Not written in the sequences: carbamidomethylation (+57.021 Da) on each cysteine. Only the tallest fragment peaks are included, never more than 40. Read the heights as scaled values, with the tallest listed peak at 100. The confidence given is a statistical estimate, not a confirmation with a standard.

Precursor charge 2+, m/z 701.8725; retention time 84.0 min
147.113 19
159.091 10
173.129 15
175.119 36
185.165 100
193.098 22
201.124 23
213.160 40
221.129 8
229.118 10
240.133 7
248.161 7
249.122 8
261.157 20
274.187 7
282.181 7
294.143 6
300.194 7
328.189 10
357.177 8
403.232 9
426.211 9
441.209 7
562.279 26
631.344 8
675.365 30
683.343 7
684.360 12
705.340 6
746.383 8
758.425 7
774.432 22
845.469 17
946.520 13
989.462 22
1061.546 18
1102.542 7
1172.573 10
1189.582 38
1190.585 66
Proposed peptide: VIEDTAVLGCLGR
Confidence: very high, 99%
PTMs: only the fixed ones; Chemical formula: C59H103N17O20S; Calculated mass: 1401.7286 Da; Precursor error: +1.3 ppm; Bonds covered: 8 of 12; Source protein: 3-hydroxypropionyl-coenzyme A dehydratase (101740084, A0A8R2AF55); Location: 159-171; Organism: Bombyx mori; Residues whose order the peaks leave open: V1-I2, G9-G12
Matched peaks: {"y_1+": 175.119, "a_2+": 185.165, "b_2+": 213.160, "y_5+": 562.279, "y_6+": 675.365, "y_7+": 774.432, "y_8+": 845.469, "y_9+": 946.520, "y_10+": 1061.546, "y_11-H2O+": 1172.573, "y_11+": 1190.585}

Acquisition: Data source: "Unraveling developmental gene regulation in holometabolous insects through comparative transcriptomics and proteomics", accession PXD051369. Sample from Bombyx mori. The sample: material: whole animal; time: pupa, day 3 post-pupation; stage: pupa. The protease here was trypsin. Mass spectrometer: Orbitrap Exploris 480. Fragmentation method: HCD.